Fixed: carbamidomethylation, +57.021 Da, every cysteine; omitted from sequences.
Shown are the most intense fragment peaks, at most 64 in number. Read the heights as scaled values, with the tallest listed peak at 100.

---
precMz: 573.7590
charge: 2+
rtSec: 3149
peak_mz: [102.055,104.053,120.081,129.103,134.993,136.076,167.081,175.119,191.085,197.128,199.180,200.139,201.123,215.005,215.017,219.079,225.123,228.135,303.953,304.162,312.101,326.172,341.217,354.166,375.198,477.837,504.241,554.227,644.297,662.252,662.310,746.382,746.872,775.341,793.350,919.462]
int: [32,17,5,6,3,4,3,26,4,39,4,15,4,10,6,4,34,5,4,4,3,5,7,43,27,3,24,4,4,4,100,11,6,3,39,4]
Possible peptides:
#1 [-17.0265]-QLEMSAEAER | secure
PTMs: cyclisation to pyroglutamate on the N-terminus
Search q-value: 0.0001
From protein: Plectin (Plec, Q9QXS1)
Measured neutral mass: 1145.503 Da
Order not fixed by the main ion series: Q1-L2, S5-A6
Fragment ions: 102.055 = imm E; 104.053 = imm M; 175.119 = y_1; 191.085 = internal-MS-CO; 197.128 = a_2; 219.079 = internal-MS; 225.123 = b_2; 304.162 = y_2; 326.172 = a_3; 354.166 = b_3; 375.198 = y_3; 504.241 = y_4; 554.227 = b_5-H2O; 644.297 = y_6-H2O; 662.310 = y_6; 775.341 = y_7-H2O; 793.350 = y_7

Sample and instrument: Sampled organism(s): Mus musculus. Conditions of this sample: strain: mHippoE-2; material: hippocampal cell line lysate; extract: RNA pulldown, streptavidin-agarose, biotin elution. Digestion protease: trypsin. What were the spectra measured on? Q Exactive HF.